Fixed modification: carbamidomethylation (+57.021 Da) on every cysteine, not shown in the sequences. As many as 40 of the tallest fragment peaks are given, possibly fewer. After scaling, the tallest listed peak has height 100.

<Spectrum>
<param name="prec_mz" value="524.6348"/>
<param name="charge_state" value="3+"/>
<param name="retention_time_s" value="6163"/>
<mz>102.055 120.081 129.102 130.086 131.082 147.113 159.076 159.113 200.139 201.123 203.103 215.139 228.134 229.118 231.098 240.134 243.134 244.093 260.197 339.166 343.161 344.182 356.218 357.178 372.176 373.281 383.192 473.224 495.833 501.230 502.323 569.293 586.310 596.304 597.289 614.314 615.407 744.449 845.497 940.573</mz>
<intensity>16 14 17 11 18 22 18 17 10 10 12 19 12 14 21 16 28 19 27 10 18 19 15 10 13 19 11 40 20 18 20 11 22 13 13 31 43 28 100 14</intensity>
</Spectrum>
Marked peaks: 147.113 [y1]; 260.197 [y2]; 373.281 [y3]; 502.323 [y4]; 615.407 [y5]; 744.449 [y6]; 845.497 [y7]; 159.076 [b2]; 501.230 [b5]; 614.314 [b6]; 129.102 [y1-H2O]; 130.086 [y1-NH3]; 940.573 [y8-H2O]; 240.134 [b3-H2O]; 596.304 [b6-H2O]; 597.289 [b6-NH3]; 131.082 [a2]; 200.139 [internal-NL-CO]; 201.123 [internal-VE-CO]; 203.103 [internal-TE-CO]; 215.139 [internal-LT]; 228.134 [internal-NL]; 229.118 [internal-VE]; 231.098 [internal-TE]; 243.134 [internal-EI]; 244.093 [internal-EN]; 339.166 [internal-ENL-H2O]; 343.161 [internal-VEN]; 344.182 [internal-LTE]; 356.218 [internal-IEI]; 357.178 [internal-ENL]; 372.176 [internal-EIE]; 473.224 [internal-TEIE]; 102.055 [imm(E)]
Proposed sequence: ASVENLLTEIEILK
Probability: 0.99
Modified residues: none
Chemical formula: C70H122N16O24
Calculated monoisotopic mass: 1570.8818 Da
Precursor mass error: +0.5 ppm
Explained intensity: 88%
Observed mass: 1570.883 Da

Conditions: The sample analysed here came from Homo sapiens. For digestion, trypsin was used. The data were collected using HCD fragmentation.